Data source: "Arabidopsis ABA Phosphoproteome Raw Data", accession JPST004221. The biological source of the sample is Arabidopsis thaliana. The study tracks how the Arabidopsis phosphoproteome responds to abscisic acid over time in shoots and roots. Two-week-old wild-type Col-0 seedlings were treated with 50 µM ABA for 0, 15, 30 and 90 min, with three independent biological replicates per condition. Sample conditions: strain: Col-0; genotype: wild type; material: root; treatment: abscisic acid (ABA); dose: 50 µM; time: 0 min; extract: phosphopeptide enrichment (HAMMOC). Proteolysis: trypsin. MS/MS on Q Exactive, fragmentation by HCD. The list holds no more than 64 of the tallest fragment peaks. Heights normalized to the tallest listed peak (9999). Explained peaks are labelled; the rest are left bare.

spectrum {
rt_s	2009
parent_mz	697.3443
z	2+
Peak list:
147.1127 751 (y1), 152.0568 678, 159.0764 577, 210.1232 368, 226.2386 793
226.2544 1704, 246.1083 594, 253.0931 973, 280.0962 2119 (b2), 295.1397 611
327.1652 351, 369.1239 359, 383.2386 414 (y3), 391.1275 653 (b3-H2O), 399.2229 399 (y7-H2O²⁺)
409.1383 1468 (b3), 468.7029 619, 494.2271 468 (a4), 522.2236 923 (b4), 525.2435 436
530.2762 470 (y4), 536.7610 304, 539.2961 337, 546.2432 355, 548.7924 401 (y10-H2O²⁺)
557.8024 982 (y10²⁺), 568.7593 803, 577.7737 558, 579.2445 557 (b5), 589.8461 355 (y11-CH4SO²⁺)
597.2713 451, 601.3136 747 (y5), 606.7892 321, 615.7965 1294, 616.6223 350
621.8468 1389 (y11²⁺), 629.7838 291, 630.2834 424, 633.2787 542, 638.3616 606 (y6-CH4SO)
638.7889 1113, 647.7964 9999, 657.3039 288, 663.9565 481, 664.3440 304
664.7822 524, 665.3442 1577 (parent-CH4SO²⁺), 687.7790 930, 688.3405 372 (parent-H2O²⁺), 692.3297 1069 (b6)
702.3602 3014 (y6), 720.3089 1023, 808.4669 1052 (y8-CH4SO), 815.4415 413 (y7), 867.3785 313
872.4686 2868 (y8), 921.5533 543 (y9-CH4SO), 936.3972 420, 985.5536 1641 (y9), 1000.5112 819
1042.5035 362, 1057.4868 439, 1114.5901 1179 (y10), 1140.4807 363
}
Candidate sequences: {"C[Trioxidation]KELGITAM[Oxidation]HVK": "90%"}
Mods: trioxidation on C1 and oxidation on M9 | Share of listed intensity explained: 46% | Bonds covered: 10 of 11 | Precursor neutral mass: 1392.674 Da | Order taken from the database: H10-V11